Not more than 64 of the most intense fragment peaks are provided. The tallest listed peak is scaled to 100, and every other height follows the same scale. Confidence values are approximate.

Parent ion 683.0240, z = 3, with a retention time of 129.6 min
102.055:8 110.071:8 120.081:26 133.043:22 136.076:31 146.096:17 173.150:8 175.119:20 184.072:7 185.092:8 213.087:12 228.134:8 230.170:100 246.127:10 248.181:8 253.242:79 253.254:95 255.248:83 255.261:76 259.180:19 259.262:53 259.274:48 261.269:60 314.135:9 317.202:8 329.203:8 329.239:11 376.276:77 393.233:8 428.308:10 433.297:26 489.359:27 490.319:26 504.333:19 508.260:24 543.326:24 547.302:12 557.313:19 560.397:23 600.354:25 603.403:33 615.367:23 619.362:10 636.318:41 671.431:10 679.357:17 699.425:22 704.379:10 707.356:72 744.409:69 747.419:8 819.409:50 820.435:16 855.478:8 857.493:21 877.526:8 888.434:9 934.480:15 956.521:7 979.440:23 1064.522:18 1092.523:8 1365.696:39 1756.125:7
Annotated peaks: 376.276 y1 +K(+229.16), 489.359 y2 +I, 560.397 y3 +A, 393.233 b1 +(+229.16)-Y, 508.260 b2 +D, 636.318 b3 +Q, 707.356 b4 +A, 820.435 b5 +I, 934.480 b6 +N, 671.431 y4-H2O, 819.409 y12-NH3²⁺, 679.357 a4, 102.055 immonium E, 133.043 immonium C(cam), 136.076 immonium Y, 230.170 cleaved tag
Peptide call: (+229.16)-YDQAINC(+57.02)YTEAIK(+229.16)
Assignment confidence: 0.99
Modified residues: a TMT 6/10/11-plex tag on the N-terminus, carbamidomethylation on C7 and a TMT 6/10/11-plex tag on K13 | Molecular formula: C85[13C]8H145N19[15N]2O28S | Explained intensity: 32% | Bond coverage: 9 of 12 | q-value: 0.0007 | Taxon: Mytilus galloprovincialis | Precursor neutral mass: 2046.050 Da | Residues the ladder does not order: C7-E10

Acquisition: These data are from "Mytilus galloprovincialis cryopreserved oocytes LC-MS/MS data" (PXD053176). Sample: Mytilus galloprovincialis. Recorded for this sample: material: oocytes; multiplexed conditions: seawater control, DMSO 1.5 M, ethylene glycol 1.5 M, each cryoprotectant with flash freezing or monitored slow freezing; fraction: 4. The digest was prepared with trypsin. Instrument: LTQ Orbitrap Elite.